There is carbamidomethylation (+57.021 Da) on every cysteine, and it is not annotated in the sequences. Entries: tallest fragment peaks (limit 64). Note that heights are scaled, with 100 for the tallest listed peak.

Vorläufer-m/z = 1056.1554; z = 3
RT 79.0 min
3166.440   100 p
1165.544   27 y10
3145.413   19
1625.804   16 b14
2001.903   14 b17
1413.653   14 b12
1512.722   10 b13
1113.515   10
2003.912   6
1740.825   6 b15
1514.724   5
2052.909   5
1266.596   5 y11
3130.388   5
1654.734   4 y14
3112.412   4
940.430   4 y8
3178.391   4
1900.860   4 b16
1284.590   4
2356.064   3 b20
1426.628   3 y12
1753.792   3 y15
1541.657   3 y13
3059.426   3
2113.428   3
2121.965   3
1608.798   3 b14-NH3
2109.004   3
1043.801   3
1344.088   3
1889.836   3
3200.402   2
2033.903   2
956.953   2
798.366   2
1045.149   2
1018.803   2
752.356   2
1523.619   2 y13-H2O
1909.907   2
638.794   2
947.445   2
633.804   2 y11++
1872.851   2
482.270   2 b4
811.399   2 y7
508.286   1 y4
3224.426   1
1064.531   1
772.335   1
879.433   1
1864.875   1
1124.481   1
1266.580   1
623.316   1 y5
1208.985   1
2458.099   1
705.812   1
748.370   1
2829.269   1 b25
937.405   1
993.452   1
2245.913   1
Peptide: RPDLPDNFSGWQVIDCTPQETSDGLYR, probability 90%
Modified residues: only the fixed ones | Chemical formula: C137H204N38O47S | Calculated monoisotopic mass: 3165.4462 Da | Error: -0.6 ppm | Bonds covered: 12 of 26 | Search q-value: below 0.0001

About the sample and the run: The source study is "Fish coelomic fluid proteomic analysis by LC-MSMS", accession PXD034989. Proteins were proteolysed with trypsin. Acquired on timsTOF Pro.